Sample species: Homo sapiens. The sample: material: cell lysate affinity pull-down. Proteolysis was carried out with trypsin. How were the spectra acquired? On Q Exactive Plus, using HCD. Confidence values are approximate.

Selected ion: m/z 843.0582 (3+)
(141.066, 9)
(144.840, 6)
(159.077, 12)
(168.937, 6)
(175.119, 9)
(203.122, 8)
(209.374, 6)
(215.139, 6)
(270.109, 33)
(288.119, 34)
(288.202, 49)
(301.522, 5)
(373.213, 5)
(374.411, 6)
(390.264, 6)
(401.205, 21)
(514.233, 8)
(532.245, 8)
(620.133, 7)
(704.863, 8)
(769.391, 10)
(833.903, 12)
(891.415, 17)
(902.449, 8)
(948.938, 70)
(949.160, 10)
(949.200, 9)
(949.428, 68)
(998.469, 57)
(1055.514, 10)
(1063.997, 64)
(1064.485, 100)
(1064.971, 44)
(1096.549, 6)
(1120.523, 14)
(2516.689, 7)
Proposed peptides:
- ASEIMVDDEELAQH(cam)PATTEDIR: likely
- ASEIMVDDEELAQHPATTE(cam)DIR: long shot
From protein: pre-rRNA 2'-O-ribose RNA methyltransferase FTSJ3 (FTSJ3, Q8IY81)
Residues: 270-291
Protein's organism: Homo sapiens
Neutral mass: 2526.153 Da
Peak labels under the best match: b(2)-H2O+ at 141.066 | b(2)+ at 159.077 | y(1)+ at 175.119 | b(3)-H2O+ at 270.109 | b(3)+ at 288.119 | y(2)+ at 288.202 | b(4)+ at 401.205 | b(5)-H2O+ at 514.233 | b(5)+ at 532.245 | y(12)++ at 704.863 | y(13)++ at 769.391 | y(14)++ at 833.903 | y(15)++ at 891.415 | y(8)+ at 902.449 | y(16)++ at 948.938 | b(18)++ at 998.469 | y(18)++ at 1063.997 | y(9)+ at 1096.549 | y(19)++ at 1120.523